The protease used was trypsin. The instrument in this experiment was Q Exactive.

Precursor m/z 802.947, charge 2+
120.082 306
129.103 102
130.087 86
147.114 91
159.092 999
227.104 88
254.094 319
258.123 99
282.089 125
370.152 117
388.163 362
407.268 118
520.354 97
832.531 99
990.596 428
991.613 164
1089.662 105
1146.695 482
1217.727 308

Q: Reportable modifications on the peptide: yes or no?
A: No, none to report.

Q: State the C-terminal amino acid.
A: K (lysine).

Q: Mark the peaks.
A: y1 +K = 147.114 | y3 +FI = 407.268 | y4 +L = 520.354 | y7 +LQA = 832.531 | y9 +SA = 990.596 | y10 +V = 1089.662 | y11 +G = 1146.695 | y12 +A = 1217.727 | b3 +NSW = 388.163 | y1-H2O = 129.103 | y1-NH3 = 130.087 | b3-H2O = 370.152 | internal WA = 258.123 | imm(F) = 120.082 | imm(W) = 159.092

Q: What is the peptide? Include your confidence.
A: NSWAGVSALQALFIK
Probability: 99%
Other possibilities: -

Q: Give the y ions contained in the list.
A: y1, y3, y4, y7, y9, y10, y11 and y12.

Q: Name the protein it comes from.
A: Alpha-dioxygenase 1 (DOX1, Q9SGH6), residues 267 to 281; the same sequence is also encoded elsewhere (other genes: 3).